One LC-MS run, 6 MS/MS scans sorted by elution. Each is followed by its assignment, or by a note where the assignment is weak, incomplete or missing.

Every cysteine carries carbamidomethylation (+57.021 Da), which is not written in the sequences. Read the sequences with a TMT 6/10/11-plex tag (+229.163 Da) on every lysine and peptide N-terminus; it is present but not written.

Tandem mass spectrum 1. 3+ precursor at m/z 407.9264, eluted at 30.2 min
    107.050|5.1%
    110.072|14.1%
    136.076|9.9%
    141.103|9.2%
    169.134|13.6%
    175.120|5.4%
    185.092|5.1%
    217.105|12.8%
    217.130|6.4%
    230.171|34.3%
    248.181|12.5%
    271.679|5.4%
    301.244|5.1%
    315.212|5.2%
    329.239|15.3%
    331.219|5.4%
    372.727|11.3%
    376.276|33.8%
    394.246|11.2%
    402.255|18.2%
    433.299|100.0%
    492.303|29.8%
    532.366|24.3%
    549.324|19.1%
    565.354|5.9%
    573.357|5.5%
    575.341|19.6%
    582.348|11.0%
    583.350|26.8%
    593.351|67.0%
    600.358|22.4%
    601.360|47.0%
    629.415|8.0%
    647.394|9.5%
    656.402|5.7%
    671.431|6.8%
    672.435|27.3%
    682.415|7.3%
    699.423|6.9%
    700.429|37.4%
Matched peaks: 376.28 y1 +K | 433.30 y2 +G | 532.37 y3 +V | 629.42 y4 +P | 315.21 y4++ | 329.24 b1 +V | 492.30 b2 +Y | 593.35 b3 +T | 575.34 b3-H2O | 301.24 a1 | 565.35 a3 | 136.08 Y immonium | 230.17 intact tag
Suggested sequence: VYTPVGK [0.99]
Formula: C52[13C]8H98N10[15N]2O14
Monoisotopic mass: 1220.7535 Da
Intensity explained: 49%
Source protein: Aminopeptidase (Npepps, F1M9V7)

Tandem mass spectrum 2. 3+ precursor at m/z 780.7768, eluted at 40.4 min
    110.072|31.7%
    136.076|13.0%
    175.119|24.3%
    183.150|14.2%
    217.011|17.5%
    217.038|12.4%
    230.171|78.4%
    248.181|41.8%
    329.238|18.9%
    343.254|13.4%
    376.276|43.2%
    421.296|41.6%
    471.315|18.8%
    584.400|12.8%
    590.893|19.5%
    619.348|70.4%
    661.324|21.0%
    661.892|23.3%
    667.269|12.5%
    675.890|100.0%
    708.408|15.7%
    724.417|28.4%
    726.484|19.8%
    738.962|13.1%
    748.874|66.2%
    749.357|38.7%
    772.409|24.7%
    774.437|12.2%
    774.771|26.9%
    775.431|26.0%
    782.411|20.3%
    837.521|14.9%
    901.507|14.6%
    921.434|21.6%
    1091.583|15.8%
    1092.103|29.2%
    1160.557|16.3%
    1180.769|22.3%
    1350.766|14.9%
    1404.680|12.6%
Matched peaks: 376.28 y1 +K | 421.30 y5++ | 1180.77 y8 +PLE | 590.89 y8++ | 738.96 y12++ | 921.43 b7 | 1160.56 b10 +PAA | 774.77 precursor-H2O+++ | 230.17 intact tag
Suggested sequence: NTNSSMGPAAPLEVPLRK [0.90]
Formula: C96[13C]8H176N26[15N]2O30S
Monoisotopic mass: 2339.3037 Da
Intensity explained: 26%

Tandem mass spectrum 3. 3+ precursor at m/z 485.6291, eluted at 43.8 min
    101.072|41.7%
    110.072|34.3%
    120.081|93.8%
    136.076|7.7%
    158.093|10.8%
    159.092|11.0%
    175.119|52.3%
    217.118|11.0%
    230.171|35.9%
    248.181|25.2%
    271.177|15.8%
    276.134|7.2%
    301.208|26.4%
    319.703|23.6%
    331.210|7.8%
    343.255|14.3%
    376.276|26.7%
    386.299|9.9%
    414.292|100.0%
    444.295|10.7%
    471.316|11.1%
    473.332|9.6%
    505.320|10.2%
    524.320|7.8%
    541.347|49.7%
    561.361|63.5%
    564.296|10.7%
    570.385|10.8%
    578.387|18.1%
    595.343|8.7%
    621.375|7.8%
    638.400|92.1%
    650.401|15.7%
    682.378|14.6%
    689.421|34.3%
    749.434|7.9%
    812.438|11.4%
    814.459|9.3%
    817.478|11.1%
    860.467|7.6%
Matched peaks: 175.12 y1 +R | 331.21 y3 +GV | 444.30 y4 +L | 541.35 y5 +P | 271.18 y5++ | 638.40 y6 +P | 319.70 y6++ | 301.21 b1 +A | 414.29 b2 +I | 561.36 b3 +F | 689.42 b4 +Q | 817.48 b5 +Q | 158.09 y1-NH3 | 524.32 y5-NH3 | 621.38 y6-NH3 | 749.43 y7-NH3 | 386.30 a2 | 276.13 internal FQ | 101.07 Q immonium | 120.08 F immonium | 230.17 intact tag
Suggested sequence: AIFQQPPLGVR [0.99]
Formula: C65[13C]4H112N17[15N]O16
Monoisotopic mass: 1453.8608 Da
Intensity explained: 73%
Source protein: ATP-dependent RNA helicase DHX30 (Dhx30, Q5BJS0)

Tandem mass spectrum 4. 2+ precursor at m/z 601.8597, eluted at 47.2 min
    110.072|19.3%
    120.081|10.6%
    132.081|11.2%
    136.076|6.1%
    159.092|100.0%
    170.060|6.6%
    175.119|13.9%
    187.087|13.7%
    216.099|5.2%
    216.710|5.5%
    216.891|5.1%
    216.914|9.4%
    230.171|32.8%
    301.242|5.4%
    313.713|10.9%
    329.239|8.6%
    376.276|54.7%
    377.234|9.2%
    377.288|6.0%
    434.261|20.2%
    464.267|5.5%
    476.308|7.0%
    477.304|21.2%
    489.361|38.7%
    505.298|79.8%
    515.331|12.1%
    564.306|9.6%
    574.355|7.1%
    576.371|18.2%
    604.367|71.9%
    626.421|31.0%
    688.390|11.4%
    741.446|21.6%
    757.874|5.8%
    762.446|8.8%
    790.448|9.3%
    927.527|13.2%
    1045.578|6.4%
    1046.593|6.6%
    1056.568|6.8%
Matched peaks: 175.12 y1 +R | 515.33 y4 +LLN | 329.24 b1 +V | 476.31 b2 +F | 688.39 b4 +PD | 301.24 a1 | 120.08 F immonium | 230.17 intact tag
Suggested sequence: VFPDLLNR [0.90]
Formula: C53[13C]4H92N13[15N]O14
Monoisotopic mass: 1201.7022 Da
Intensity explained: 14%
Source protein: Melanoma-associated antigen E1 (Magee1, A1A5P9)
Probable second peptide in the scan: FGAVWTGDNTAEWDHLK (4+, m/z 602.06): 376.28 y1 | 434.26 b2 | 489.36 y2 | 505.30 b3 | 604.37 b4 | 626.42 y3 | 741.45 y4 | 790.45 b5 | 927.53 y5 | 1056.57 y6

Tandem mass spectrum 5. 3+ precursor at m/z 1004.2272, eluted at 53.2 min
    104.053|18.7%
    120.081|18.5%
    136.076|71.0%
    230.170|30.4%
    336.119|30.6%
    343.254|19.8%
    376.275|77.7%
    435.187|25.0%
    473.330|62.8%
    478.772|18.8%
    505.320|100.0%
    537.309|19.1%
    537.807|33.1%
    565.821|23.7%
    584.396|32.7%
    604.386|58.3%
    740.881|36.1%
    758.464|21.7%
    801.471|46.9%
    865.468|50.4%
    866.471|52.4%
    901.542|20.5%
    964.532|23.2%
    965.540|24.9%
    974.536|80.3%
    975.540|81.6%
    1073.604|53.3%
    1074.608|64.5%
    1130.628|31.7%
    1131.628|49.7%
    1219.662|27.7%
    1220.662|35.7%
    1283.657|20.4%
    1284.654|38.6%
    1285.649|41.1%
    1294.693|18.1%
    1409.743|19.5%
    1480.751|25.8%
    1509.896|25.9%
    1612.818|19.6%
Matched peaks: 376.28 y1 +K | 473.33 y2 +P | 120.08 F immonium | 230.17 intact tag
Suggested sequence: RLEEGDLPNAVLLFEAAVQQDPK [0.60]; LSEEASQALIEAYVNMRKIGSSR [0.10]
Different peptides fit this precursor.
Probable second peptide in the scan: ILQSSSEVGYDAMLGDFVNM(ox)VEK (3+, m/z 1002.85): 505.32 y2 | 584.40 b3 | 604.39 y3 | 758.46 b5 | 865.47 y5 | 964.53 y6 | 974.54 b7 | 1073.60 b8 | 1130.63 b9 | 1283.66 y9

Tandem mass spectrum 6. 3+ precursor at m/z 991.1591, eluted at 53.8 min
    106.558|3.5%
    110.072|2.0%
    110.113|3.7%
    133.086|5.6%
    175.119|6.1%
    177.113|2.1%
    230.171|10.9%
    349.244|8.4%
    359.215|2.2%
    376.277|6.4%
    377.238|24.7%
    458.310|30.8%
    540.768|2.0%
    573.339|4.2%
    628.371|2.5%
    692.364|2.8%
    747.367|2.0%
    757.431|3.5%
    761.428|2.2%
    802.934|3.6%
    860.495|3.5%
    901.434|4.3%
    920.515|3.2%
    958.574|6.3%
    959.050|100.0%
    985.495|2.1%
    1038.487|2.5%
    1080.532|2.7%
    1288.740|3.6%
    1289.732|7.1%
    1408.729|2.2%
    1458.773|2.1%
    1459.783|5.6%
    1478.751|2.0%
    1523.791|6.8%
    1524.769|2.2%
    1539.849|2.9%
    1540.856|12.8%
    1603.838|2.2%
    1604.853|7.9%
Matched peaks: 376.28 y1 +K | 901.43 y5 | 1038.49 y6 +H | 747.37 y10++ | 359.22 b1 +E | 757.43 b5 | 1080.53 b7 +YC | 1478.75 b11 | 985.50 precursor-NH3+++ | 110.07 H immonium | 230.17 intact tag
Suggested sequence: ETPSLYCLLGDVLQDHSCYDK [0.90]
Formula: C124[13C]8H205N29[15N]2O42S2
Monoisotopic mass: 2970.4509 Da
Intensity explained: 13%

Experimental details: The sample was prepared from Rattus norvegicus. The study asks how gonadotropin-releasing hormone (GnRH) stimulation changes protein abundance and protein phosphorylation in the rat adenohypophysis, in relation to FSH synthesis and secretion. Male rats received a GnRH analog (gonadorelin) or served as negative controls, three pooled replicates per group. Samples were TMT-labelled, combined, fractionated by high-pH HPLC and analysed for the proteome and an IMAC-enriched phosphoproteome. Enzyme used for proteolysis: trypsin. The measurements used Q Exactive HF as the mass spectrometer and HCD for fragmentation.